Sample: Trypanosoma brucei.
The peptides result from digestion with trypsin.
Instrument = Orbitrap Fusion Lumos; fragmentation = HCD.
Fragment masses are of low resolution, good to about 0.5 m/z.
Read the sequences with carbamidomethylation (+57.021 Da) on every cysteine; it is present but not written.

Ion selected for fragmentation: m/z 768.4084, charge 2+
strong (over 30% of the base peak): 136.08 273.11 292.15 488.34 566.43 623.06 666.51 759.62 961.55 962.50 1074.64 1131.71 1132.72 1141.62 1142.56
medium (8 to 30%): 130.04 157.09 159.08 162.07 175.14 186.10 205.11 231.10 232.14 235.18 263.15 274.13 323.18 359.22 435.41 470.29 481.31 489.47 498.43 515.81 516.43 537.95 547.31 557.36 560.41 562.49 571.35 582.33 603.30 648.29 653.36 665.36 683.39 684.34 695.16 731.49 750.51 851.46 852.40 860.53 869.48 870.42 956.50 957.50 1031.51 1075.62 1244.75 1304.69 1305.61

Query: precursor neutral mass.
That works out to 1534.802 Da: (m/z − 1.00728) × 2.

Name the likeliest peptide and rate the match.
FGSLGLTEKDEALR
Match probability: 99%
Other contenders: none in contention

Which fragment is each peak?
y1 175.14, y3 359.22, y4 488.34, y5 603.30, y6 731.49, y7 860.53, y8 961.55, y8^2 481.31, y9 1074.64, y9^2 537.95, y10 1131.71, y10^2 566.43, y11 1244.75, y11^2 623.06, y12^2 666.51, y13^2 695.16, b2 205.11, b3 292.15, y1-H2O 157.09, y4-H2O 470.29, b6-H2O 557.36, b10-NH3 1031.51, a6 547.31, parent-H2O^2 759.62, y8 iso1 962.50, y9 iso1 1075.62, y10 iso1 1132.72

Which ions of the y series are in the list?
y1, y3, y4, y5, y6, y7, y8, y9, y10, y11, y12 and y13.

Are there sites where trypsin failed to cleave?
1, namely after K9.

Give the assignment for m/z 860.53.
That's y7 at m/z 860.53, in other words the last 7 residues (EKDEALR), charge 1+.